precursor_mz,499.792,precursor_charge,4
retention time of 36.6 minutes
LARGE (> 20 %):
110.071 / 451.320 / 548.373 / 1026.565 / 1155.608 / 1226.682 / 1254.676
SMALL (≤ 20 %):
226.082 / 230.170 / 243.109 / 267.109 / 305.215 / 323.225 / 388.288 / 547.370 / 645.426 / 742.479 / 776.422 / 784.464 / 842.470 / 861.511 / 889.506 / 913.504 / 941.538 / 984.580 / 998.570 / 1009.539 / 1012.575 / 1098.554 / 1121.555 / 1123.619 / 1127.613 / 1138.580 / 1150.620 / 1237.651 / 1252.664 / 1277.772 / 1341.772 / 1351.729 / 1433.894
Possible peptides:
  [TMTpro]-NQASAIHEVPPPK[TMTpro] | high, 99%
Modifications: a TMTpro tag on the N-terminus and a TMTpro tag on K13 | Calculated mass: 1995.1399 Da
Fragment ions: 110.071 [immonium H] | 267.109 [internal HE] | 305.215 [whole tag] | 451.320 [y1] | 548.373 [y2] | 645.426 [y3] | 742.479 [y4] | 776.422 [b5] | 861.511 [a6] | 889.506 [b6] | 998.570 [a7] | 1009.539 [b7-17] | 1026.565 [b7] | 1127.613 [a8] | 1138.580 [b8-17] | 1155.608 [b8] | 1226.682 [a9] | 1237.651 [b9-17] | 1254.676 [b9] | 1351.729 [b10]

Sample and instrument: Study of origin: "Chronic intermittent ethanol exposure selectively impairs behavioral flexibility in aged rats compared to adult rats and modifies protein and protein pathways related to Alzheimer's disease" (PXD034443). Biological source: Rattus norvegicus. The proteins had been digested by trypsin. Instrument = Q Exactive HF.